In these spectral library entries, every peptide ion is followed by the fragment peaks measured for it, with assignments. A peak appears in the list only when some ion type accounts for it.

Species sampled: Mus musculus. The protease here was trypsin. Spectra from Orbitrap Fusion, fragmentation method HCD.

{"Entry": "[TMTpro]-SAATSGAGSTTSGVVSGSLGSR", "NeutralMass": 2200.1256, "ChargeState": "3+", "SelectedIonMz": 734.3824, "mz_array": [1351.688, 1294.666, 1208.640, 1207.633, 1106.582, 1095.562, 1005.533, 994.514, 987.521, 976.504, 918.503, 907.483, 861.481, 850.461, 822.467, 779.424, 762.412, 761.411, 722.403, 704.394, 663.343, 635.371, 617.358, 576.311, 534.323, 519.289, 463.285, 432.257, 392.247, 319.173, 302.148, 175.119, 145.061], "intensity_array": [11, 8, 12, 9, 53, 11, 86, 23, 8, 11, 87, 46, 22, 39, 10, 44, 100, 8, 25, 12, 71, 36, 9, 43, 43, 9, 18, 10, 11, 13, 10, 23, 9], "label": ["y15", "y14", "y13 isotope", "y13", "y12", "b10", "y11", "b9", "y11-H2O", "b9-H2O", "y10", "b8", "y9", "b7", "a7", "b6", "y8", "b6-H2O", "b5", "b5-H2O", "y7", "b4", "b4-H2O", "y6", "b3", "y5", "b2", "y4", "b1", "y3", "y3-NH3", "y1", "int SG"]}
Reliability: 99%

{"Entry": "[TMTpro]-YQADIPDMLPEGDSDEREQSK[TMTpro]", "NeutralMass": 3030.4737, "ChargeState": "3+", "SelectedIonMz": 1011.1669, "mz_array": [1680.811, 1238.598, 1125.547, 1107.570, 1069.009, 962.967, 895.485, 840.906, 782.402, 727.862, 641.830, 596.338, 540.804, 468.281, 451.323, 315.131, 305.215], "intensity_array": [28, 22, 20, 36, 54, 25, 82, 46, 100, 24, 29, 22, 40, 24, 73, 15, 26], "label": ["y12", "b8", "y17++", "b7", "y16++", "y14++", "b5", "y12++", "b4", "y10++", "y8++", "b2", "y6++", "b1", "y1", "int QAD", "intact tag"]}
Reliability: 99%

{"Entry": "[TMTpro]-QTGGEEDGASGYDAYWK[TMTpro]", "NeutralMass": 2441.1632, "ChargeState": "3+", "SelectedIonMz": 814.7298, "mz_array": [1293.590, 1236.572, 1149.537, 1131.527, 1078.502, 1021.479, 986.527, 906.453, 871.502, 800.465, 777.408, 648.366, 637.401, 591.344, 534.321, 451.321, 433.274, 423.152, 310.692, 305.216, 279.098, 221.093, 159.092, 136.076, 102.055], "intensity_array": [15, 11, 35, 10, 31, 36, 20, 29, 16, 41, 46, 27, 98, 26, 17, 100, 31, 15, 10, 18, 13, 8, 15, 48, 10], "label": ["b11", "b10", "b9", "b9-H2O", "b8", "b7", "y5", "b6", "y4", "y3", "b5", "b4", "y2", "b3", "b2", "y1", "b1", "int SGYD", "y2-NH3++", "intact tag", "int YD", "int GY", "Imm-W", "Imm-Y", "Imm-E"]}
Reliability: 99%